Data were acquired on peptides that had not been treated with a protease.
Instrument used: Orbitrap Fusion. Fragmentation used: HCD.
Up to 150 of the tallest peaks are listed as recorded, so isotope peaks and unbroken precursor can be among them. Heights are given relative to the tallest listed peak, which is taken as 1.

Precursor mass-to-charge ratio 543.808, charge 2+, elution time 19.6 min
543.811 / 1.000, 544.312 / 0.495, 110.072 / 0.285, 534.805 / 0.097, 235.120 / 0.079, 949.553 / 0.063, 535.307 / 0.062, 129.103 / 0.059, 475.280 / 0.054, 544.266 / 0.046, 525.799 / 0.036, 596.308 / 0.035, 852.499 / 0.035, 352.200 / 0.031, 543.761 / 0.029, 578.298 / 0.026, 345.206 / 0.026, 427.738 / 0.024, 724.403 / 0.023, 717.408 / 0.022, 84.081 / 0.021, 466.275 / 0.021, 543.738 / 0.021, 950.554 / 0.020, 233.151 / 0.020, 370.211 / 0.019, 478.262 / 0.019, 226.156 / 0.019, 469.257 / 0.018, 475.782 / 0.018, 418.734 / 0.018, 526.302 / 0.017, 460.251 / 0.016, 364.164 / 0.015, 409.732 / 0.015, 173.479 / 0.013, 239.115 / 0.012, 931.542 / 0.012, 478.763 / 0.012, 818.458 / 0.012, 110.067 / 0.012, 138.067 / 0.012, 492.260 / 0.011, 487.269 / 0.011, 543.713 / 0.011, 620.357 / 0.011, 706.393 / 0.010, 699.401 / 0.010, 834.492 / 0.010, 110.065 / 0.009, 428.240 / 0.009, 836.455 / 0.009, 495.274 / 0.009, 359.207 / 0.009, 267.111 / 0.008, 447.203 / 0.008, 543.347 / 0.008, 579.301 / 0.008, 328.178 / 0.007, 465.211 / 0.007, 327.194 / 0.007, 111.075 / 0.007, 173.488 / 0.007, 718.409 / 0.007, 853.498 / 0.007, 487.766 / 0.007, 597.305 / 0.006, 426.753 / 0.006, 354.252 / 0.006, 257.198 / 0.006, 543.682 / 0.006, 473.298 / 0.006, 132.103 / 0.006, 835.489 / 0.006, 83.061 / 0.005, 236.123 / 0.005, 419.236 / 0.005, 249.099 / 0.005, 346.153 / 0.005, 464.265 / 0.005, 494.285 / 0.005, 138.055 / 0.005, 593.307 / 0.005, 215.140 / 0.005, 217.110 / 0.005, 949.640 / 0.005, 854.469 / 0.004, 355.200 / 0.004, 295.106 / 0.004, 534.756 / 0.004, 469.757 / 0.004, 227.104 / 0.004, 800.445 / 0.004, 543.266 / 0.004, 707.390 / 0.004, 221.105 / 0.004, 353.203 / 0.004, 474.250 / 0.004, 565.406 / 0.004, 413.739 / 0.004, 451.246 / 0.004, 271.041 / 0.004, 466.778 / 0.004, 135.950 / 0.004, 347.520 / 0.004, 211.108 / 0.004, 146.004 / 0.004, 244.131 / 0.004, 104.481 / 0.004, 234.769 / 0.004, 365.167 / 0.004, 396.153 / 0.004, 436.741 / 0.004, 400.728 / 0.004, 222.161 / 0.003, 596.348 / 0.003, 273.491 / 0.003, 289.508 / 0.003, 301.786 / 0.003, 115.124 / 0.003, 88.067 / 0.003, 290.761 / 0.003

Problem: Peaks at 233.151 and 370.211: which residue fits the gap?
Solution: A residue mass of 137.059, that of histidine (H), matches the observed gap of 137.060.

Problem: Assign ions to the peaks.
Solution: [(84.081, "immonium K-17"), (110.072, "immonium H"), (111.075, "immonium H 13C"), (132.103, "y1"), (215.140, "y2-18"), (217.110, "b2-18"), (221.105, "HT-18 internal"), (226.156, "PK internal"), (227.104, "PE internal"), (233.151, "y2"), (235.120, "b2"), (236.123, "b2 13C"), (239.115, "HT internal"), (249.099, "EH-18 internal"), (257.198, "KK internal"), (267.111, "EH internal"), (345.206, "b3-18"), (346.153, "PEH-18 internal"), (352.200, "y3-18"), (353.203, "y3-18 13C"), (354.252, "PKK internal"), (355.200, "KPE internal"), (359.207, "b6^2+"), (364.164, "PEH internal"), (365.167, "PEH internal 13C"), (370.211, "y3"), (418.734, "b7-18^2+"), (419.236, "b7-18^2+ 13C"), (426.753, "y7^2+"), (427.738, "b7^2+"), (428.240, "b7^2+ 13C"), (465.211, "PEHT internal"), (466.275, "y8-18^2+"), (466.778, "y8-18^2+ 13C"), (469.257, "b8-18^2+"), (469.757, "b8-18^2+ 13C"), (473.298, "b4-18"), (475.280, "y8^2+"), (475.782, "y8^2+ 13C"), (478.262, "b8^2+"), (478.763, "b8^2+ 13C"), (492.260, "KPEH internal"), (534.805, "parent-18^2+"), (535.307, "parent-18^2+ 13C"), (543.811, "parent^2+"), (544.312, "parent^2+ 13C"), (578.298, "y5-18"), (579.301, "y5-18 13C"), (596.308, "y5"), (699.401, "b6-18"), (706.393, "y6-18"), (707.390, "y6-18 13C"), (717.408, "b6"), (718.409, "b6 13C"), (724.403, "y6"), (834.492, "y7-18"), (835.489, "y7-18 13C"), (836.455, "b7-18"), (852.499, "y7"), (853.498, "y7 13C"), (854.469, "b7"), (931.542, "y8-18"), (949.553, "y8"), (950.554, "y8 13C")]

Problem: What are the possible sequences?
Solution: HPKKPEHTL
How sure: firm, 99%

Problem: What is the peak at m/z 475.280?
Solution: m/z 475.280 is identified as y8^2+, representing the last 8 residues (PKKPEHTL), charge 2+.

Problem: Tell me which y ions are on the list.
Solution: y1, y2, y3, y5, y6, y7 and y8.

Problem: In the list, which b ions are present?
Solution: b2, b6, b7 and b8.

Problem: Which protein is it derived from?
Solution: Guanylate-binding protein 2 (GBP2, P32456), residues 85 to 93 (not unique: other genes encoding it, 1).